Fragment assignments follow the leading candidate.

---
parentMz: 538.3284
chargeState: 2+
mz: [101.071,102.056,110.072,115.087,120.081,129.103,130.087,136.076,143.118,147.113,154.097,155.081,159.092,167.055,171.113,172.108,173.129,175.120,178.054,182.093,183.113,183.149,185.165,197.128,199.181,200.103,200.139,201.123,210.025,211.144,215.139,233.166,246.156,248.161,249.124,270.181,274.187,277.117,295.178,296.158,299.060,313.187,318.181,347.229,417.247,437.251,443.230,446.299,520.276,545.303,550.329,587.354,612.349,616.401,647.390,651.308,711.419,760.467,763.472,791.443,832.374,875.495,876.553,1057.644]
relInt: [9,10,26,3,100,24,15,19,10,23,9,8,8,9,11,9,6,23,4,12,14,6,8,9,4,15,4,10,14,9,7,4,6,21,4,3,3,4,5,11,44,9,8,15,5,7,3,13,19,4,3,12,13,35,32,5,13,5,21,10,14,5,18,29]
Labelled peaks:
101.07	a1
120.08	F immonium
129.10	y1-H2O
130.09	y1-NH3
143.12	int GI-CO
147.11	y1
171.11	int GI
172.11	a2
173.13	int VT-CO
182.09	b2-H2O
183.11	int VT-H2O
200.10	b2
201.12	int VT
248.16	y2
270.18	int GIV
295.18	b3-H2O
296.16	b3-NH3
313.19	b3
318.18	int LFG
347.23	y3
417.25	int FGIV
443.23	b4-NH3
446.30	y4
612.35	b6-H2O
616.40	y6
711.42	b7-H2O
763.47	y7
876.55	y8
Putative peptide: QALFGIVVTK - almost certain, 99%
Calculated mass: 1074.6437 Da
Precursor mass error: -1.4 ppm
Backbone bonds with an ion: 7 of 9
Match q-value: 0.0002
From protein: 1-alkyl-2-acetylglycerophosphocholine esterase (Tb09.211.3650, Q38DE4)
Position in protein: 386-395
Species: Trypanosoma brucei

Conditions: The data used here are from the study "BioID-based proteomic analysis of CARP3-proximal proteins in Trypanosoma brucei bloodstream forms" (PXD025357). The sample derives from Trypanosoma brucei. Sample conditions: material: cells; time: bloodstream form. Cleavage enzyme: trypsin. Mass spectrometer: Q Exactive. These are deconvoluted peaks, so an ion of higher charge, the precursor included, can appear at its 1+ m/z.